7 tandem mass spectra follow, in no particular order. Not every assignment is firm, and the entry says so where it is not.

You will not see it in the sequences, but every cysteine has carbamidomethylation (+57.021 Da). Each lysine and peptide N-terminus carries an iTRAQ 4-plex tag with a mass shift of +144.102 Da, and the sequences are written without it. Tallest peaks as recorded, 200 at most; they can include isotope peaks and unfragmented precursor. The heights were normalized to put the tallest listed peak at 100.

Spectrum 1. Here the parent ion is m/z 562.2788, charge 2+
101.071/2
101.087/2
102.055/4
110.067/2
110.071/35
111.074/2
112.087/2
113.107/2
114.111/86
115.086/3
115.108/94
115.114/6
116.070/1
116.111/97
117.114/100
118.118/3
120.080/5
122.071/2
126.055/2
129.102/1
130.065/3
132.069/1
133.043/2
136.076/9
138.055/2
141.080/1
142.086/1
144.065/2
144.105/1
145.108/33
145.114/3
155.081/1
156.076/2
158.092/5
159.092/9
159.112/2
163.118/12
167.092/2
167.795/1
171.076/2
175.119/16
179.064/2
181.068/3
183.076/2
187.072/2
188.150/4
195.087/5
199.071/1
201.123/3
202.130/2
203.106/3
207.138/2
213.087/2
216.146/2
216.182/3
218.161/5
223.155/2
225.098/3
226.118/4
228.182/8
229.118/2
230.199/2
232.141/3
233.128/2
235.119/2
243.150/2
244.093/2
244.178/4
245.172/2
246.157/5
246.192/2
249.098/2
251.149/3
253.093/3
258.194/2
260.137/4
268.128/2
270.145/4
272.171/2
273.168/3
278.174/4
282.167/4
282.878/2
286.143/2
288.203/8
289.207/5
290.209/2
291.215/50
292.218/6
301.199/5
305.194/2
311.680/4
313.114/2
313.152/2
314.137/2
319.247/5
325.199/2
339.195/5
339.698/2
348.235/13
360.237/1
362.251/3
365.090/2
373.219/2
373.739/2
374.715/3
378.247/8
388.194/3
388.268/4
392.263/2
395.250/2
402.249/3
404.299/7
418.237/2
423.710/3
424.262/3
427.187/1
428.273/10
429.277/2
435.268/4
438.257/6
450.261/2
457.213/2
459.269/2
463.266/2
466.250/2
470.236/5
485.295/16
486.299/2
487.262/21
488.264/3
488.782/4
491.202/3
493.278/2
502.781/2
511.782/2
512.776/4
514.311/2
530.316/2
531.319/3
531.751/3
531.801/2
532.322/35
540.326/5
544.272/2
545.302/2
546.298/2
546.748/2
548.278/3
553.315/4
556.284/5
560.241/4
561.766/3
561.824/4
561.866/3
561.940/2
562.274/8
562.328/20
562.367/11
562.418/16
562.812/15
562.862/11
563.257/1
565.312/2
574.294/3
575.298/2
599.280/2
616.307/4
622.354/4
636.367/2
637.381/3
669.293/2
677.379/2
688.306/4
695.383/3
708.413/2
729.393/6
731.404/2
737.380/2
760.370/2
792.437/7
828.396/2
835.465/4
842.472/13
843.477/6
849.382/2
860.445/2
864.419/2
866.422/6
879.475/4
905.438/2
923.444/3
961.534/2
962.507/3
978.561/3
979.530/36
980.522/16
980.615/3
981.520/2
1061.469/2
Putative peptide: no confident match

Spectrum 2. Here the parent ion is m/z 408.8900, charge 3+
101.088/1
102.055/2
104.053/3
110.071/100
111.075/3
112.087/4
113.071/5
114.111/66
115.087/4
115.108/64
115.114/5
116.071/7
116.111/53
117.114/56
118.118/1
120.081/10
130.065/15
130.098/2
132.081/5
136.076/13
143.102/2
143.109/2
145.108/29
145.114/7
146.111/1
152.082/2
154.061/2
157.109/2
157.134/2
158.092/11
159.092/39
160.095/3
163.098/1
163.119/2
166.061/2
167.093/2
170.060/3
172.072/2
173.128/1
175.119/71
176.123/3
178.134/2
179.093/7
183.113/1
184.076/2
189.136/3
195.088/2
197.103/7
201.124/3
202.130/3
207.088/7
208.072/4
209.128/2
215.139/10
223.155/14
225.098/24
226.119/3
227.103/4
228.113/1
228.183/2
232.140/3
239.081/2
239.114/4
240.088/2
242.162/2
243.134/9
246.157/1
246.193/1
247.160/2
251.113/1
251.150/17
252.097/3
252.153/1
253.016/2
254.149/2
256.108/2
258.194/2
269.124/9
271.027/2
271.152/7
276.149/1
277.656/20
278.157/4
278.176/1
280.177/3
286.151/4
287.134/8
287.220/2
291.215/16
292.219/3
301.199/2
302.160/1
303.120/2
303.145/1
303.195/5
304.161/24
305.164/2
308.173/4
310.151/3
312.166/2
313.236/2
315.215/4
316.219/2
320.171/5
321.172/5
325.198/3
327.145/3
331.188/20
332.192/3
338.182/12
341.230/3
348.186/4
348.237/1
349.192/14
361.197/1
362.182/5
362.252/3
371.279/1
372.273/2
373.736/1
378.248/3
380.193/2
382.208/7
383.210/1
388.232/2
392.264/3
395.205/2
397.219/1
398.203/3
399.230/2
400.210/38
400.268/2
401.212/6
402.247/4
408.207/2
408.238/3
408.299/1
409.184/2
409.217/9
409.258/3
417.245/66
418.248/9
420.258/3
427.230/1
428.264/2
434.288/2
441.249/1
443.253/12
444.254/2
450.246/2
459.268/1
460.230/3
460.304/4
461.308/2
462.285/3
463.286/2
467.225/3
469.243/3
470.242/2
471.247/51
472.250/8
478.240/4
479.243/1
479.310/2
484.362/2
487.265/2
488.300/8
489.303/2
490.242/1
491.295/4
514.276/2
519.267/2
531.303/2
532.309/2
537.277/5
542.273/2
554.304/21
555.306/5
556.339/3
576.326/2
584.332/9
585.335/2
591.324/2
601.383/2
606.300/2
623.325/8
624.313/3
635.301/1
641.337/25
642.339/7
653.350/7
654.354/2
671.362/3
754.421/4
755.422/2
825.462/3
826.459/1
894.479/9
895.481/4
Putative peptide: not identified

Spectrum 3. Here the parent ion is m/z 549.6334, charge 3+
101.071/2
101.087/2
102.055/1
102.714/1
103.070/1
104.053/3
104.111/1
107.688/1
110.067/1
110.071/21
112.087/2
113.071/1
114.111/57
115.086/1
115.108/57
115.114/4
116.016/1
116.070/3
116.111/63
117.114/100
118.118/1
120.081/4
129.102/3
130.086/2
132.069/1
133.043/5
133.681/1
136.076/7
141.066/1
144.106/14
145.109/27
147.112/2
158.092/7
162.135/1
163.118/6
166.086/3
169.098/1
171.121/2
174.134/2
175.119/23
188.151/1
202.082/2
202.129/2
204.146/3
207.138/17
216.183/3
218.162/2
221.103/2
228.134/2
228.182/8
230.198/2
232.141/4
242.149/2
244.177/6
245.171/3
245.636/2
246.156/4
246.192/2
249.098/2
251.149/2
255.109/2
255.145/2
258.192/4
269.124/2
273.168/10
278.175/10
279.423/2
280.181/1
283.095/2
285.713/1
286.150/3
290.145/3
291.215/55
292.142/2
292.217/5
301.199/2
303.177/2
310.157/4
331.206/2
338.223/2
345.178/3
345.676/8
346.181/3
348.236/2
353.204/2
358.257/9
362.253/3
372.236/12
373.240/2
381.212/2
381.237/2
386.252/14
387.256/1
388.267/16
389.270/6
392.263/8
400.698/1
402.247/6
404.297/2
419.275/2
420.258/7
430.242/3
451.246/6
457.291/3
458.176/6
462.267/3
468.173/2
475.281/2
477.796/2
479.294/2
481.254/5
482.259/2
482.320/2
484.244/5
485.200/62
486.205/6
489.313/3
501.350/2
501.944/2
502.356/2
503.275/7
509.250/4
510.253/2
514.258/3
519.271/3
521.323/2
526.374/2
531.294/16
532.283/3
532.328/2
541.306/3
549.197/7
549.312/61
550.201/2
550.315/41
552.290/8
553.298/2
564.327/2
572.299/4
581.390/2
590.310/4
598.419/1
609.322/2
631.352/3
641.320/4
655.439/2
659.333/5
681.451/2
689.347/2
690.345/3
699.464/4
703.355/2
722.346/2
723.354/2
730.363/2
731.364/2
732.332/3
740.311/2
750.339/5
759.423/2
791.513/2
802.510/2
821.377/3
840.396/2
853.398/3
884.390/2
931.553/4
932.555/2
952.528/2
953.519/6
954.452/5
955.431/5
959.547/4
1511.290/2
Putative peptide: AHHEAVVQLNTAGR
Estimated probability: 0.55
Marked peaks: 175.12: y1, 232.14: y2, 303.18: y3, 631.35: y6, 353.20: b2, 245.64: b3(2+), 310.16: b4(2+), 690.35: b5, 345.68: b5(2+), 158.09: y1-NH3, 286.15: y3-NH3, 188.15: a1, 462.27: a3, 101.07: Q immonium, 102.06: E immonium, 110.07: H immonium, 112.09: R-NH3 immonium, 145.11: whole tag, 114.11: tag reporter, 115.11: tag reporter, 115.11: tag reporter, 116.11: tag reporter, 117.11: tag reporter, 118.12: tag reporter 13C, 346.18: b5(2+) 13C

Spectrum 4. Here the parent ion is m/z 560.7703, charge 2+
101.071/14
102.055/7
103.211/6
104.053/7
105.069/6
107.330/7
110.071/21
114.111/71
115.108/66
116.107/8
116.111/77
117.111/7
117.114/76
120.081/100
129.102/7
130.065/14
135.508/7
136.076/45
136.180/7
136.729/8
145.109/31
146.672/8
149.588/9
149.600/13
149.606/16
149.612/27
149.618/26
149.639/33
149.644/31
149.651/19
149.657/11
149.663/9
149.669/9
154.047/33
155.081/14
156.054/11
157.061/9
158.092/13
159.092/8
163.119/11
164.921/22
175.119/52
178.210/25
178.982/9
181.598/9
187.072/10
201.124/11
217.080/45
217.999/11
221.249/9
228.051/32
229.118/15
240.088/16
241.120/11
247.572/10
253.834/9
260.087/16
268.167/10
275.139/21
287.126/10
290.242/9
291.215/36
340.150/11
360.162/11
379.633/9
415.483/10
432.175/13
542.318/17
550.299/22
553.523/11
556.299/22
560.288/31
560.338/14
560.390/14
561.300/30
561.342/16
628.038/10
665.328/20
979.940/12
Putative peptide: unassigned

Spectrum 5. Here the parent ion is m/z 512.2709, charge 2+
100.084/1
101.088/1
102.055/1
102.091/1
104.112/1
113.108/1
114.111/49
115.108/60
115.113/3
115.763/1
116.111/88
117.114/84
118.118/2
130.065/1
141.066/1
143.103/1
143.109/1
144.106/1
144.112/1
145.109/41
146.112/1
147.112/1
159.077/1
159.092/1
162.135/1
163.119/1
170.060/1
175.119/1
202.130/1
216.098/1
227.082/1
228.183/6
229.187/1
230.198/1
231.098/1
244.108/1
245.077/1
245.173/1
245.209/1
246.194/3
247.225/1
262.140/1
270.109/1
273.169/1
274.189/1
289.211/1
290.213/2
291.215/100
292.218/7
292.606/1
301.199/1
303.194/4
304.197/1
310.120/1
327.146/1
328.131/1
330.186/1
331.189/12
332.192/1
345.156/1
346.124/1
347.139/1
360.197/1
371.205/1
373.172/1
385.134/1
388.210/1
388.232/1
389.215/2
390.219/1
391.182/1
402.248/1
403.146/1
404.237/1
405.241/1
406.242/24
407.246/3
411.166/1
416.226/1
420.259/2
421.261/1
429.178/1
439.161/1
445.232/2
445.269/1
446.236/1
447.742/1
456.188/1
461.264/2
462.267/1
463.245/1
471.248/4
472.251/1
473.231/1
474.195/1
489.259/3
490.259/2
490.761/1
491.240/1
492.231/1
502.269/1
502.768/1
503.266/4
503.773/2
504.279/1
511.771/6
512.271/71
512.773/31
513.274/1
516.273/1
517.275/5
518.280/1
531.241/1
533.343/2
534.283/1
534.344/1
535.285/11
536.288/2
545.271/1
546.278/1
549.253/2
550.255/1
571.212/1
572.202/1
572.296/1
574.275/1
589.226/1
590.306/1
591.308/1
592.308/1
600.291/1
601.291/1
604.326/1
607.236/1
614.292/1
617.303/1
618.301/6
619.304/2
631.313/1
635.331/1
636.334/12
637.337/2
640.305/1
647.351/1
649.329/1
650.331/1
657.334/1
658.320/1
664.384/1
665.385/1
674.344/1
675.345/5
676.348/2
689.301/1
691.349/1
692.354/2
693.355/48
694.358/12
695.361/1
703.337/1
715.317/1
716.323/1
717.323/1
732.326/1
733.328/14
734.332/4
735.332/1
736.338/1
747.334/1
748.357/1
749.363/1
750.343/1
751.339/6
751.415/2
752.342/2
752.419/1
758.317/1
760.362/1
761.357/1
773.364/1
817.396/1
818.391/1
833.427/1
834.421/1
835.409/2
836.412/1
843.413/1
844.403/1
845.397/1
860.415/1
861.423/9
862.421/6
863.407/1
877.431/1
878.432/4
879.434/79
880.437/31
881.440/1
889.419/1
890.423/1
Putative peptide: unassigned

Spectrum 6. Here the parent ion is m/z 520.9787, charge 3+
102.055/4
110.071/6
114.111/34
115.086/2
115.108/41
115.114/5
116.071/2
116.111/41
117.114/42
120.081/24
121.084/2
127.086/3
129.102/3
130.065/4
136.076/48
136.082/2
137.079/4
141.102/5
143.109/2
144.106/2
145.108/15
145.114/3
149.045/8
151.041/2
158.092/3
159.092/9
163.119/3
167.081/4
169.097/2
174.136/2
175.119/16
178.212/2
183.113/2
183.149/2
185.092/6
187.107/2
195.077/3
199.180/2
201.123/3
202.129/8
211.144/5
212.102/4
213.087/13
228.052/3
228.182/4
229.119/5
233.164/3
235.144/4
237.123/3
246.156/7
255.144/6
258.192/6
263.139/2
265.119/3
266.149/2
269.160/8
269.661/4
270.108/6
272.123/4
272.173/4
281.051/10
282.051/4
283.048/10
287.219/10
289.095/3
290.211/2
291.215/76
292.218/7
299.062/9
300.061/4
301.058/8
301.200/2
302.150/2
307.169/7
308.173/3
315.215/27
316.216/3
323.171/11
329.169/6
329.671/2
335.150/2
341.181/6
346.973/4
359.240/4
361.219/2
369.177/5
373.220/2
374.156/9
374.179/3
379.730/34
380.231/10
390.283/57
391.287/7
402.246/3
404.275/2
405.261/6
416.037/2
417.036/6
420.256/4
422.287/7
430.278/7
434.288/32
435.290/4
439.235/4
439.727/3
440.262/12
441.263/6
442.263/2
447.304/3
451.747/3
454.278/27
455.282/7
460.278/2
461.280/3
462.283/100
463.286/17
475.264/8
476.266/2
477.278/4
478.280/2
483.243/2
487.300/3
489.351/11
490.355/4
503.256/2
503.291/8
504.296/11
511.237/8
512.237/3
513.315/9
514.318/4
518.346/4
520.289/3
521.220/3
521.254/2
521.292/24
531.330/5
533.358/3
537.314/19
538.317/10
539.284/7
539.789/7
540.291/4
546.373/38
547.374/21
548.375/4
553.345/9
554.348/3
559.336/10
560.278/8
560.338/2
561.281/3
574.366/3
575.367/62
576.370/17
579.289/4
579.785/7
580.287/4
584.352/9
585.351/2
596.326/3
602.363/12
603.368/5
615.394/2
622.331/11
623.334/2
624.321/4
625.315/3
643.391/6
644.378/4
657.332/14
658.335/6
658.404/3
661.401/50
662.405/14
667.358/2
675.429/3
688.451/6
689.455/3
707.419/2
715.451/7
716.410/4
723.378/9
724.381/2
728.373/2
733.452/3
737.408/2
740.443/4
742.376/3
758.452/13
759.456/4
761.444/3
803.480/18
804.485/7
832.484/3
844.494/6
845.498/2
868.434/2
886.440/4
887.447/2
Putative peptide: unknown

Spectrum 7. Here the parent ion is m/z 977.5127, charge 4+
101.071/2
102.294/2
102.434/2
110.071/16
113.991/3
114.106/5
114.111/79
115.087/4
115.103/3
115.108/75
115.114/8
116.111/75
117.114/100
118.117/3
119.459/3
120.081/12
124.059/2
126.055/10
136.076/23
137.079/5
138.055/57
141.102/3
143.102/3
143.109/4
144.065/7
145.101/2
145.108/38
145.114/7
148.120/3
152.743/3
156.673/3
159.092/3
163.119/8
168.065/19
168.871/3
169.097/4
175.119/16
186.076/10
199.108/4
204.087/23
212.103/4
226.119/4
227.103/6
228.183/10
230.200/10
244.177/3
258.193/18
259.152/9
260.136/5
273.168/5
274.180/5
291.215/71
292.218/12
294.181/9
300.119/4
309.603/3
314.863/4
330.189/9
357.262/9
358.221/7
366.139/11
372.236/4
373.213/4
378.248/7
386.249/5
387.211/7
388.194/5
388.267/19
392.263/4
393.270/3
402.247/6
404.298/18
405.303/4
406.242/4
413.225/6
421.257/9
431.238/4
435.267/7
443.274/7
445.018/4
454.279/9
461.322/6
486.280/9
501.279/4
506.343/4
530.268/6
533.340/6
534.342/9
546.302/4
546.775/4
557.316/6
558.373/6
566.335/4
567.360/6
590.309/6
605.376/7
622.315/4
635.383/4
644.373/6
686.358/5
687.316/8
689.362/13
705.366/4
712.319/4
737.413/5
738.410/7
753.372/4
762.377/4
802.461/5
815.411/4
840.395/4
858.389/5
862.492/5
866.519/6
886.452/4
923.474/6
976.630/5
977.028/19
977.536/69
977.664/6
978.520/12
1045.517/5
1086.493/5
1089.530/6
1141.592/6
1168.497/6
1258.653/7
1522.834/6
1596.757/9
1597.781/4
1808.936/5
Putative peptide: no reliable match

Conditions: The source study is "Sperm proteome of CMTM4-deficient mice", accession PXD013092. Biological source: Mus musculus. Recorded for this sample: material: sperm; itraq mix: Cmtm4 knockout and wild type. Peptides were produced with trypsin as the protease. Mass spectrometer used: Q Exactive.